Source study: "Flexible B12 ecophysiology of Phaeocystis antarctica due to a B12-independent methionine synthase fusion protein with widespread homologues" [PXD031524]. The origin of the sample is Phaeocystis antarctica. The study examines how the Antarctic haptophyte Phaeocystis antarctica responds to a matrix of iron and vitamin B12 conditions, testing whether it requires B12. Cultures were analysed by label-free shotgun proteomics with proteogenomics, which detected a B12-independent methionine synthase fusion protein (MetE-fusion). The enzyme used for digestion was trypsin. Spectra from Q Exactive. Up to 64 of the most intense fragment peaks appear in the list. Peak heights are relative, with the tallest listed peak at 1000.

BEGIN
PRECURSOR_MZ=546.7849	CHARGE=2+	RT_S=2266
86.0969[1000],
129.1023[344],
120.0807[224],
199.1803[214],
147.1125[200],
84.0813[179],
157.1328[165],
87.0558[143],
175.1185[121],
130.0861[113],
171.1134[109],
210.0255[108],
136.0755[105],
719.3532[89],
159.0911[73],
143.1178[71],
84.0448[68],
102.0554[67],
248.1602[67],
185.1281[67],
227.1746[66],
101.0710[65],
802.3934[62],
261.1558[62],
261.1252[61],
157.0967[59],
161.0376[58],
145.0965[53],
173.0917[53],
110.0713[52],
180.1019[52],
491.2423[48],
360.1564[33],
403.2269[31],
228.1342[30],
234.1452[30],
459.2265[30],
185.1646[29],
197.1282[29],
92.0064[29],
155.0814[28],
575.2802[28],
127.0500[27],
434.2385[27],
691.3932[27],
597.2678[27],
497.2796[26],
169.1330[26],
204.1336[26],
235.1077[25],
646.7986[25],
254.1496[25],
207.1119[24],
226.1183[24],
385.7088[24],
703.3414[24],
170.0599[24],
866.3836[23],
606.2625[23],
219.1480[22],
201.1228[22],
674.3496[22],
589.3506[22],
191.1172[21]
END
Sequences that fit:
1. LLM[Oxidation]LDTENK (firm)
Elemental formula: C46H81N11O17S | Intensity explained: 54% | Backbone bonds with an ion: 6 of 8 | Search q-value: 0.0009 | Neutral mass: 1091.555 Da | Order not fixed by the main ion series: T6-E7
Interpreted peaks:
147.1125: y1 +K
261.1558: y2 +N
491.2423: y4 +TE
606.2625: y5 +D
719.3532: y6 +L
866.3836: y7 +M[Oxidation]
227.1746: b2 +LL
129.1023: y1-H2O
130.0861: y1-NH3
802.3934: y7-CH4SO
199.1803: a2
84.0448: immonium E-H2O
84.0813: immonium K-NH3
86.0969: immonium L/I
87.0558: immonium N
102.0554: immonium E